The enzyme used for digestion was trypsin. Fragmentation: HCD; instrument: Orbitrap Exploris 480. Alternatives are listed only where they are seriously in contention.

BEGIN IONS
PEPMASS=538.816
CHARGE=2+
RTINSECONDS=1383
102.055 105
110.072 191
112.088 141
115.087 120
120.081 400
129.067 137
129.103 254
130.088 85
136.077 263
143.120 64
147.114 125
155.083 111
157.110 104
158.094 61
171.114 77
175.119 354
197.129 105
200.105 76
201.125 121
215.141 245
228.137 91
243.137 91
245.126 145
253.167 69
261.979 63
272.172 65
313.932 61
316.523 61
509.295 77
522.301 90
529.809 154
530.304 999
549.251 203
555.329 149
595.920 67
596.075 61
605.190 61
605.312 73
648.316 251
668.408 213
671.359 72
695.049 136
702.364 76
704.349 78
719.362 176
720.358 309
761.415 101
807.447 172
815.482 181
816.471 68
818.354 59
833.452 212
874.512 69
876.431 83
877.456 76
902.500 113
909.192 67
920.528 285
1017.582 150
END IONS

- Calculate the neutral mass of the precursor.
  Using (m/z − 1.00728) × 2, the mass is 1075.617 Da.

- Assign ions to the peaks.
  175.119: y1, 522.301: y4, 807.447: y7, 920.528: y8, 555.329: b5, 668.408: b6, 815.482: b7, 902.500: b8, 157.110: y1-H2O, 158.094: y1-NH3, 245.126: y2-NH3, 253.167: b2-NH3, 874.512: a8, 529.809: precursor-H2O(2+), 530.304: precursor-NH3(2+), 102.055: E immonium, 112.088: R-NH3 immonium, 120.081: F immonium

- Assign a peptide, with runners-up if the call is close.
  RLVGEIFSR, very strong, 99%